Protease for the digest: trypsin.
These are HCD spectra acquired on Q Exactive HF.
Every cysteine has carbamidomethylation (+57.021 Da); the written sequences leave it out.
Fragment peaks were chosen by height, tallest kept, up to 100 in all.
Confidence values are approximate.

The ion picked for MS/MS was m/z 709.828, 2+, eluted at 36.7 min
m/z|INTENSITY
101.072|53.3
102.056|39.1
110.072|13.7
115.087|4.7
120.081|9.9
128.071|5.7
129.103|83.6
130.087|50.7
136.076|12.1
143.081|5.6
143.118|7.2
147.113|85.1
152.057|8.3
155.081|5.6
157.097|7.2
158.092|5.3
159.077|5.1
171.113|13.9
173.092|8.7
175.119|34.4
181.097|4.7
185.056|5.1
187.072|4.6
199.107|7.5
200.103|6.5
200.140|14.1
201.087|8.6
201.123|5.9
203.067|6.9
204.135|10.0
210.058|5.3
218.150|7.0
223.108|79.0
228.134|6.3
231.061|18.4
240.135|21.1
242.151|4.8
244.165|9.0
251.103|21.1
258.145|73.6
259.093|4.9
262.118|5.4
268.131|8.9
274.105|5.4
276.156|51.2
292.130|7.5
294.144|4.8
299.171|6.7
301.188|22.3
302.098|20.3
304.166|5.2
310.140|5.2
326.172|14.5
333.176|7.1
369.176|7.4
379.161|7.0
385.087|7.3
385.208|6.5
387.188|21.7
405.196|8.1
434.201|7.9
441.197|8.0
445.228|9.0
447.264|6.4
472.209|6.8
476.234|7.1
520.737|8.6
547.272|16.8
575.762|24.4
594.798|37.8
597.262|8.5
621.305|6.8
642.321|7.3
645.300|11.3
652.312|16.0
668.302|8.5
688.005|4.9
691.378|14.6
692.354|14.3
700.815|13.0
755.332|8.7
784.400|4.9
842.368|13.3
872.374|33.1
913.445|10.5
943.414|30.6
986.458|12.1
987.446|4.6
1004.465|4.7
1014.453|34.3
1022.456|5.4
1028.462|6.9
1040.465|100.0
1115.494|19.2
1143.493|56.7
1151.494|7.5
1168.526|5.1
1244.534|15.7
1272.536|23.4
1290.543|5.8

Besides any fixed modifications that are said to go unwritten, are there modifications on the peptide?
Yes. Modification list: deamidation on N2.

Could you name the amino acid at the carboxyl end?
Lysine, symbol K.

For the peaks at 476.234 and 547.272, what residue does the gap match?
The separation is 71.038, consistent with alanine (A) at residue mass 71.037.

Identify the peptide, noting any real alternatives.
DN[Deamidated]ALDRADAAEEK
How sure: very strong, 99%
Runners-up: none close

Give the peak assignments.
y1: 147.11
y2: 276.16
y3: 405.20
y4: 476.23
y5: 547.27
y8^2+: 445.23
y9: 1004.47
y11^2+: 594.80
y12^2+: 652.31
b2: 231.06
b3: 302.10
b8: 872.37
b9: 943.41
b9^2+: 472.21
b10: 1014.45
b11: 1143.49
b12: 1272.54
y1-H2O: 129.10
y1-NH3: 130.09
y2-H2O: 258.15
y3-H2O: 387.19
y9-H2O: 986.46
y9-NH3: 987.45
b6-H2O: 668.30
a2: 203.07
a3: 274.11
a11: 1115.49
a12: 1244.53
precursor-H2O^2+: 700.82
Imm-E: 102.06

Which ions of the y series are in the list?
y1, y2, y3, y4, y5, y8, y9, y11 and y12.

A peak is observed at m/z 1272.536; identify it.
The peak at m/z 1272.536 comes from b12, that is, the first 12 residues (DNALDRADAAEE), charge 1+.

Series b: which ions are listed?
b2, b3, b8, b9, b10, b11 and b12.

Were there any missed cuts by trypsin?
1 (after R6).